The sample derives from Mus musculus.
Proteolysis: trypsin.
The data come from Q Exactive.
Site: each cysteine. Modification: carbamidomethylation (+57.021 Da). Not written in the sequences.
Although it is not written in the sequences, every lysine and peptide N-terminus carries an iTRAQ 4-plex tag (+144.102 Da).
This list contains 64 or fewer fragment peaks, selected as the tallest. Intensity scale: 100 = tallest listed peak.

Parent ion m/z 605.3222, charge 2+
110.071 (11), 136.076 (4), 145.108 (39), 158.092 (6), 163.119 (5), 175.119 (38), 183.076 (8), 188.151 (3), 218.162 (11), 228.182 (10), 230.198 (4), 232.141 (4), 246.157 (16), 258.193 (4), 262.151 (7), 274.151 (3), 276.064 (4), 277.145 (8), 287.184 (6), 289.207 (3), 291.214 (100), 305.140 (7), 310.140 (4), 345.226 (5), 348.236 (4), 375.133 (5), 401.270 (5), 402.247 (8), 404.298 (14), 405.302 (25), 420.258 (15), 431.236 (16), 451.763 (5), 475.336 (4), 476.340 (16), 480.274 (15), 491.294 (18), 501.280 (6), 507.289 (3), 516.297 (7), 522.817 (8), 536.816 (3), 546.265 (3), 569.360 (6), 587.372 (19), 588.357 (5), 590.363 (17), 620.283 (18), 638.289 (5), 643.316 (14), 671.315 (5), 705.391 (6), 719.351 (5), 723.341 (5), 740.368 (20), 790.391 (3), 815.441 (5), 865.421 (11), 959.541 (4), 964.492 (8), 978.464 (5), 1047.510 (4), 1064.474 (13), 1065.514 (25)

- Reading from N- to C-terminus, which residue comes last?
  Lysine, symbol K.

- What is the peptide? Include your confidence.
  TVCDVAEK [0.99]

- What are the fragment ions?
  intact tag = 145.108; a1 = 218.162; b1 = 246.157; y1 = 291.214; b2 = 345.226; internal-VCD = 375.133; y2-H2O = 402.247; y2 = 420.258; y3 = 491.294; y4 = 590.363; b4 = 620.283; y5 = 705.391; b5 = 719.351; b6 = 790.391; y6 = 865.421; y7 = 964.492

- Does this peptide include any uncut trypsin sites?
  No missed cleavages.

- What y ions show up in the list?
  y1, y2, y3, y4, y5, y6 and y7.